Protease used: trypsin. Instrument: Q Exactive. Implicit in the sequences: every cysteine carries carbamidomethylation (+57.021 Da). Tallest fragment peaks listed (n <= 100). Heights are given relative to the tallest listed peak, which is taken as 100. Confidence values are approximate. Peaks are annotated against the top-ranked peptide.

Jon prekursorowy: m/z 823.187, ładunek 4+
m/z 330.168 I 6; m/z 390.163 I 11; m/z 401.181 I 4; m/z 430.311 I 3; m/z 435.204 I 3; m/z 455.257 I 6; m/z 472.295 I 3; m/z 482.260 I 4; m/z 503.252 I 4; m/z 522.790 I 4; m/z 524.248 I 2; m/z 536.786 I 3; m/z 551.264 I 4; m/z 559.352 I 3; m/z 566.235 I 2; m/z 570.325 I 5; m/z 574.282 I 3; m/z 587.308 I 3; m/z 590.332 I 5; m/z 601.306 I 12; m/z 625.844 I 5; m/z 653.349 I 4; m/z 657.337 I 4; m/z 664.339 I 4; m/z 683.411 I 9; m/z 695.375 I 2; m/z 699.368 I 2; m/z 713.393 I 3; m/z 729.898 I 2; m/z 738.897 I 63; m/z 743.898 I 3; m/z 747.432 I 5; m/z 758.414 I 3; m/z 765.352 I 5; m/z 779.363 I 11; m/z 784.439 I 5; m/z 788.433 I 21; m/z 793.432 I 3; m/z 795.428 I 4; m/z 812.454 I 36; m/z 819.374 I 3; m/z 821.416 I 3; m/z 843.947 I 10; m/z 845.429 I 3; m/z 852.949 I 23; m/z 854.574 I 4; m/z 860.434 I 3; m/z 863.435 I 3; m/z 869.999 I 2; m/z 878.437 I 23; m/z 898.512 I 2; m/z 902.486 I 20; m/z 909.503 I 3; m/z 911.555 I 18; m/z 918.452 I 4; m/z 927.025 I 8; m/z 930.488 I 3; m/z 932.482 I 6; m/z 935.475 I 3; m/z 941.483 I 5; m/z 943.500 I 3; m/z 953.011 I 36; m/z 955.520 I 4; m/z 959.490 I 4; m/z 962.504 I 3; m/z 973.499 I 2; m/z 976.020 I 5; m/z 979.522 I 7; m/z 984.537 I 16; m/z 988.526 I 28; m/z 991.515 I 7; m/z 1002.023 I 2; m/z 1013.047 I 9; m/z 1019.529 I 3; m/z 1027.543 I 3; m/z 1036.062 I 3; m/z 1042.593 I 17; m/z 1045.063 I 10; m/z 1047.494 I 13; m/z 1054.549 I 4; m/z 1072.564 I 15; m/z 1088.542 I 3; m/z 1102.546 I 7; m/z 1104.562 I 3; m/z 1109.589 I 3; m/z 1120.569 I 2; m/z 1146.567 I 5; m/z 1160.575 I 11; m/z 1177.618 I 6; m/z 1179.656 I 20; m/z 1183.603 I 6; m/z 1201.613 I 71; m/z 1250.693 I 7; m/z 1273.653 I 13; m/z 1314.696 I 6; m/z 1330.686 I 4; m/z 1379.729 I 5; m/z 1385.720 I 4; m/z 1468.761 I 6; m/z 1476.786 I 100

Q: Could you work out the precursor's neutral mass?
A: The neutral mass is 3288.719 Da, from (m/z − 1.00728) × 4.

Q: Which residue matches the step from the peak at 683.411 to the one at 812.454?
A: Spacing 129.043 -> glutamate (E), residue mass 129.043.

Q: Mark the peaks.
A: int TVE = 330.168; int EPY = 390.163; y4 = 430.311; b8++ = 455.257; int LEPY = 503.252; b9++ = 536.786; y5 = 559.352; int PEAHM = 566.235; b5 = 570.325; y11++ = 590.332; b10++ = 601.306; y12++ = 625.844; b6 = 683.411; y14-H2O++ = 729.898; y14++ = 738.897; b13++ = 743.898; y15++ = 788.433; b14++ = 793.432; b7-NH3 = 795.428; b7 = 812.454; y16-H2O++ = 843.947; y16++ = 852.949; y17++ = 902.486; b8 = 909.503; y9 = 911.555; y18++ = 953.011; y19-H2O++ = 979.522; y19++ = 988.526; y20-H2O++ = 1036.062; y10 = 1042.593; y20++ = 1045.063; b9-H2O = 1054.549; b9 = 1072.564; y21++ = 1109.589; y11 = 1179.656; b10-H2O = 1183.603; b10 = 1201.613; y12 = 1250.693; b11 = 1314.696; y13 = 1379.729; b12 = 1385.720; b13-H2O = 1468.761; y14 = 1476.786

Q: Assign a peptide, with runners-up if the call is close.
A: VNDKLLEPYEIATVEVPEAHMGPVVELLGK
How sure: 0.99

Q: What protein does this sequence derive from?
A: Putative elongation factor TypA-like SVR3, chloroplastic (SVR3, F4K410), residues 469 to 498; number of other genes with the same peptide: 2.

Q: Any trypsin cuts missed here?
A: Yes; the enzyme missed 1, after K4.